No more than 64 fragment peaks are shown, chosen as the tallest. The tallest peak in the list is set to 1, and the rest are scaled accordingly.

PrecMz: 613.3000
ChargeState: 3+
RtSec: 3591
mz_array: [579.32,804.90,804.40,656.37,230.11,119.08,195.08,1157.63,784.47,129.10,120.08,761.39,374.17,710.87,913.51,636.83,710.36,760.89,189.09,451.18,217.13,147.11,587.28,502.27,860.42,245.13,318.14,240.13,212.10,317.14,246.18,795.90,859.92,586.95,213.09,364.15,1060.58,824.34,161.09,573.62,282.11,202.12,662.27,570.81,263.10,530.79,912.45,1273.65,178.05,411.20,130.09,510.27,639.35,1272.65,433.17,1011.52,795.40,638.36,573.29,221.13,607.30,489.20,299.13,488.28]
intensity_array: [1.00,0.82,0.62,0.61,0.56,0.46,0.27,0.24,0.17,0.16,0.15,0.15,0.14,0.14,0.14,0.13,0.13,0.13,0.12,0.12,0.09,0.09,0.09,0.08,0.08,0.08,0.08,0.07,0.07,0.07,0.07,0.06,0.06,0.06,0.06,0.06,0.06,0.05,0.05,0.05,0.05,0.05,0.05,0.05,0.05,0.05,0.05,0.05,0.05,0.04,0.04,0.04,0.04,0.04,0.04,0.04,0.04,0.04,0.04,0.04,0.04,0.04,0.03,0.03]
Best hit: TQSTFDPFEKPANQVK selected as M+1 [0.90]
Molecular formula: C82H125N21O27
Calculated mass: 1835.9054 Da
Explained intensity: 83%
Source protein: Cyclin-dependent kinase 14 (CDK14, O94921)
Location: 76-91
Explained peaks:
147.11: y1
246.18: y2
488.28: y4
656.37: y6
784.47: y7
913.51: y8
1060.58: y9
530.79: y9^2
1157.63: y10
579.32: y10^2
1272.65: y11
636.83: y11^2
710.36: y12^2
760.89: y13^2
804.40: y14^2
230.11: b2
317.14: b3
129.10: y1-H2O
130.09: y1-NH3
639.35: y6-NH3
570.81: y10-NH3^2
795.40: y14-H2O^2
795.90: y14-NH3^2
859.92: y15-NH3^2
212.10: b2-H2O
213.09: b2-NH3
299.13: b3-H2O
662.27: b6-H2O
202.12: a2
607.30: p-NH3^3
161.09: internal-ST-CO
189.09: internal-ST
217.13: internal-PF-CO
245.13: internal-PF
263.10: internal-FD
364.15: internal-TFD
374.17: internal-PFE
411.20: internal-PANQ
451.18: internal-STFD
489.20: internal-DPFE
502.27: internal-PFEK
510.27: internal-PANQV
120.08: Imm-F
710.87: y12^2 M+1
761.39: y13^2 M+1
804.90: y14^2 M+1
860.42: y15-NH3^2 M+1
1273.65: y11 M+1

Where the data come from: The sample analysed here came from Homo sapiens. Proteolysis was carried out with trypsin. Fragmentation by HCD.